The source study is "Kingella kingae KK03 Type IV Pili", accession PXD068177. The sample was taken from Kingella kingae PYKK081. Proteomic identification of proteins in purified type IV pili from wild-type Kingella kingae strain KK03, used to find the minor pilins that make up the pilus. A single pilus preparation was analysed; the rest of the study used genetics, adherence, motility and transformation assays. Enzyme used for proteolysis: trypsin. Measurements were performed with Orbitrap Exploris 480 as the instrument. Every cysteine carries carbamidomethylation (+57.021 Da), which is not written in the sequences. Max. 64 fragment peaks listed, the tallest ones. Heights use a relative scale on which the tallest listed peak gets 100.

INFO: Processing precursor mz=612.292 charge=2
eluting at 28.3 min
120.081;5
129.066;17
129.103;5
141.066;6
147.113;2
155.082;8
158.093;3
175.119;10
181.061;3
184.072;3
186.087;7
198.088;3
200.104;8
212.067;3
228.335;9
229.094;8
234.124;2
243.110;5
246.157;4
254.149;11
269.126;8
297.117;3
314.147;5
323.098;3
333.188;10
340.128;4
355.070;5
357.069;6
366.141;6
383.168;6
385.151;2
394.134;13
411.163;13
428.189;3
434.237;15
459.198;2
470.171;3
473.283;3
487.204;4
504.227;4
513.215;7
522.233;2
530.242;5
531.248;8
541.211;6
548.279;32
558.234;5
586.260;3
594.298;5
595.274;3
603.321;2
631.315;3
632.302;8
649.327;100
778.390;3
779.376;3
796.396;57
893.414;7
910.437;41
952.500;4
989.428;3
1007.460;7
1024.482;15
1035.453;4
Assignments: 175.119: y1, 246.157: y2, 333.188: y3, 434.237: y4, 548.279: y5, 649.327: y6, 796.396: y7, 910.437: y8, 1024.482: y9, 129.066: b2, 200.104: b3, 314.147: b4, 428.189: b5, 158.093: y1-NH3, 531.248: y5-NH3, 631.315: y6-H2O, 632.302: y6-NH3, 778.390: y7-H2O, 779.376: y7-NH3, 893.414: y8-NH3, 1007.460: y9-NH3, 504.227: y9-NH3 2+, 297.117: b4-NH3, 411.163: b5-NH3, 558.234: b6-NH3, 186.087: AN internal, 229.094: NN internal, 243.110: GAN internal, 120.081: imm(F)
Leading candidate: AGANNFTNTSAR - very strong, 99%
Modified residues: none
Theoretical neutral mass: 1222.5691 Da
Backbone bonds with an ion: 10 of 11
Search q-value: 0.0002
Stretches of unproven order: A1-G2